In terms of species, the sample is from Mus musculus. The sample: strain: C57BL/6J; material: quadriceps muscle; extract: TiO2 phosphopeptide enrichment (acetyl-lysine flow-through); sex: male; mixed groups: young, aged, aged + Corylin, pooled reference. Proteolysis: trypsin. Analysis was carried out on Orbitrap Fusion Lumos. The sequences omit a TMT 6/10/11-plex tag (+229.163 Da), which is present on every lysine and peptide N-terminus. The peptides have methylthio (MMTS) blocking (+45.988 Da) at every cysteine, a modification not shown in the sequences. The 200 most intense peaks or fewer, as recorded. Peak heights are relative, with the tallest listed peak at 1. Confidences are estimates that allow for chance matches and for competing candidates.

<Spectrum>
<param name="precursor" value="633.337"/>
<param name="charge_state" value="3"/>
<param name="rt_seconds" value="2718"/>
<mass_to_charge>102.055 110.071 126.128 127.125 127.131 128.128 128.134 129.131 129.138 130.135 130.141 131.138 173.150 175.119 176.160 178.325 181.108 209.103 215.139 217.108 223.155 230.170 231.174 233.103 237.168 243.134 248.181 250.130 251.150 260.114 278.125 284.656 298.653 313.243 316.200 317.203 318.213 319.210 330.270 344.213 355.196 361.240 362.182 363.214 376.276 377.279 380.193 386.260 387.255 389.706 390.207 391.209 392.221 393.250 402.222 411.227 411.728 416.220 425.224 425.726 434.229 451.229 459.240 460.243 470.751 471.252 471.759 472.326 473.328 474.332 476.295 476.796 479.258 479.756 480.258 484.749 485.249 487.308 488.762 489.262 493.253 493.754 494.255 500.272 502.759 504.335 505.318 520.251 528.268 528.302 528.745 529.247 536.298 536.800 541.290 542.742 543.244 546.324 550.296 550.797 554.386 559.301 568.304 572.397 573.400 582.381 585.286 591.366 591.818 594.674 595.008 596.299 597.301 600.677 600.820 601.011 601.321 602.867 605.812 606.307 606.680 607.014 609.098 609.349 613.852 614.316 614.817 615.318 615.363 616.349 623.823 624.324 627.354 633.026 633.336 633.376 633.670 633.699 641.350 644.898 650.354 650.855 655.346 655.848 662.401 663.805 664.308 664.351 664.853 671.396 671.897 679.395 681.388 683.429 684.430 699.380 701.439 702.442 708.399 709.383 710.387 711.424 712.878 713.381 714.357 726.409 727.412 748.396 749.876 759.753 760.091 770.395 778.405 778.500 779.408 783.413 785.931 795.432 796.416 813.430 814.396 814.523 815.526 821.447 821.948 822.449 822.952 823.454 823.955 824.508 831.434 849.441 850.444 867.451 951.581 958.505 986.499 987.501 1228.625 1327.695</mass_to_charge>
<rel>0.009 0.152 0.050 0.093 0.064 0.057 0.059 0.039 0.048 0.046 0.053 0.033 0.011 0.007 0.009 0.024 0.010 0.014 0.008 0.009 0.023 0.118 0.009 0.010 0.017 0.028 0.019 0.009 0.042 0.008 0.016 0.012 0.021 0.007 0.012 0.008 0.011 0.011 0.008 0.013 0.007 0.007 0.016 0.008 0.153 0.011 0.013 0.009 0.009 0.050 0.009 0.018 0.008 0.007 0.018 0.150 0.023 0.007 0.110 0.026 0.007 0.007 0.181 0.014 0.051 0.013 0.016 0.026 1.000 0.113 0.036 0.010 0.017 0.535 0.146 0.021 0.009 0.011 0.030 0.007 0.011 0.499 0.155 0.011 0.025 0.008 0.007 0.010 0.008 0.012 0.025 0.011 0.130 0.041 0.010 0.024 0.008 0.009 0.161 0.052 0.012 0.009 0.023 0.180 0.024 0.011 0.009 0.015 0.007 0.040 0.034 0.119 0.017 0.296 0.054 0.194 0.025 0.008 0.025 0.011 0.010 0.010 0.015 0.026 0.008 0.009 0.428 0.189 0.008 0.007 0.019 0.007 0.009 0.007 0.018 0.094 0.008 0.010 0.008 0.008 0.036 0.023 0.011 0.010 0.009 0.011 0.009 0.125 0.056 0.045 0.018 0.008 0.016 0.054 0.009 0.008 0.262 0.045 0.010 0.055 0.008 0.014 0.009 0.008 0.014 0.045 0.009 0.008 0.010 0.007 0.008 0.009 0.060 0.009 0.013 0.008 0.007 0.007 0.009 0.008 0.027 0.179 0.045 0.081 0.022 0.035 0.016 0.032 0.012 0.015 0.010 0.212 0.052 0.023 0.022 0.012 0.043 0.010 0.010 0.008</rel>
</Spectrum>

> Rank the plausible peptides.
NDHIS[+79.9663]AHLEVPK (99%)

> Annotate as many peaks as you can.
E immonium = 102.055 | H immonium = 110.071 | reporter = 126.128 | reporter = 127.125 | reporter = 127.131 | reporter = 128.128 | reporter = 128.134 | reporter = 129.131 | reporter = 129.138 | reporter = 130.135 | reporter = 130.141 | reporter = 131.138 | AH-CO internal = 181.108 | AH internal = 209.103 | LE-CO internal = 215.139 | HI-CO internal = 223.155 | intact tag = 230.170 | intact tag 13C = 231.174 | y2²⁺ = 237.168 | LE internal = 243.134 | HI internal = 251.150 | b3²⁺ = 298.653 | b1 = 344.213 | b4²⁺ = 355.196 | HLE-H2O internal = 362.182 | y1 = 376.276 | y1 13C = 377.279 | HLE internal = 380.193 | b5-H3PO4²⁺ = 389.706 | b5-H3PO4²⁺ 13C = 390.207 | b6-H3PO4²⁺ = 425.224 | b6-H3PO4²⁺ 13C = 425.726 | AHLE internal = 451.229 | b2 = 459.240 | b2 13C = 460.243 | y2 = 473.328 | y2 13C = 474.332 | y6²⁺ = 476.295 | y6²⁺ 13C = 476.796 | HLEV internal = 479.258 | b7-H3PO4²⁺ = 493.754 | b7-H3PO4²⁺ 13C = 494.255 | b7²⁺ = 542.742 | b7²⁺ 13C = 543.244 | y8-H3PO4²⁺ = 546.324 | b8-H3PO4²⁺ = 550.296 | b8-H3PO4²⁺ 13C = 550.797 | y3-H2O = 554.386 | a3 = 568.304 | y3 = 572.397 | y3 13C = 573.400 | b3 = 596.299 | b3 13C = 597.301 | p-H3PO4³⁺ = 600.677 | p-H3PO4³⁺ 13C = 601.011 | y9-H3PO4²⁺ = 602.867 | b9-H3PO4²⁺ = 614.817 | b9-H3PO4²⁺ 13C = 615.318 | p³⁺ = 633.336 | p³⁺ 13C = 633.670 | b9²⁺ = 663.805 | b9²⁺ 13C = 664.308 | b10-H3PO4²⁺ = 664.351 | b10-H3PO4²⁺ 13C = 664.853 | y10-H3PO4²⁺ = 671.396 | y10-H3PO4²⁺ 13C = 671.897 | a4 = 681.388 | y4-H2O = 683.429 | y4-H2O 13C = 684.430 | y4 = 701.439 | y4 13C = 702.442 | b4 = 709.383 | b4 13C = 710.387 | b11-H3PO4²⁺ = 712.878 | b11-H3PO4²⁺ 13C = 713.381 | b5-H3PO4 = 778.405 | b5-H3PO4 13C = 779.408 | y5 = 814.523 | y5 13C = 815.526 | b6-H3PO4 = 849.441 | b6-H3PO4 13C = 850.444 | y6 = 951.581 | b7-H3PO4 = 986.499 | b7-H3PO4 13C = 987.501 | b9-H3PO4 = 1228.625 | b10-H3PO4 = 1327.695

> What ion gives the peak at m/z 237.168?
m/z 237.168, ion y2²⁺, the last 2 residues (PK), charge 2+.

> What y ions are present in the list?
y1, y2, y3, y4, y5 and y6.